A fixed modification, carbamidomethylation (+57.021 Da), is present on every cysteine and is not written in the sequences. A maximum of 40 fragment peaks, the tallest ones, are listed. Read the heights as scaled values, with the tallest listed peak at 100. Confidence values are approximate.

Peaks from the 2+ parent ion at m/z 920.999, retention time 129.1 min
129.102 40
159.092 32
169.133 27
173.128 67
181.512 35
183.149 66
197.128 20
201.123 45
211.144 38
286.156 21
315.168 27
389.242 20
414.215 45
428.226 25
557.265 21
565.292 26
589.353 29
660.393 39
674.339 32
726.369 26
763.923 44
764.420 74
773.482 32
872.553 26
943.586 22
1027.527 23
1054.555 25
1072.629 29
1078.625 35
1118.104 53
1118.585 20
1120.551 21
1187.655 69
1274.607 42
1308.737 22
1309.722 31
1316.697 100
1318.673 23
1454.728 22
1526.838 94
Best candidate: SLNPIEDEAVIASLLEK
Confidence: 99%
Chemical formula: C81H137N19O29 | Matched intensity: 58% | Cleavages seen: 11 of 16 | Protein match: RNA cytosine C(5)-methyltransferase NSUN2 (NSUN2, Q08J23) | Species: Homo sapiens | Measured neutral mass: 1839.983 Da
Fragment assignments:
| m/z | ion |
|---|---|
| 389.242 | y3 |
| 589.353 | y5 |
| 660.393 | y6 |
| 773.482 | y7 |
| 872.553 | y8 |
| 943.586 | y9 |
| 1072.629 | y10 |
| 1187.655 | y11 |
| 1316.697 | y12 |
| 1526.838 | y14 |
| 763.923 | y14(2+) |
| 201.123 | b2 |
| 315.168 | b3 |
| 129.102 | y1-H2O |
| 173.128 | a2 |
| 183.149 | internal PI-CO |
| 211.144 | internal PI |
| 764.420 | y14(2+) M+1 |

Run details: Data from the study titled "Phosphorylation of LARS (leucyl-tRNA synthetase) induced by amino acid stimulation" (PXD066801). Species sampled: Homo sapiens. Proteolytic enzyme: trypsin. The instrument was Orbitrap Eclipse.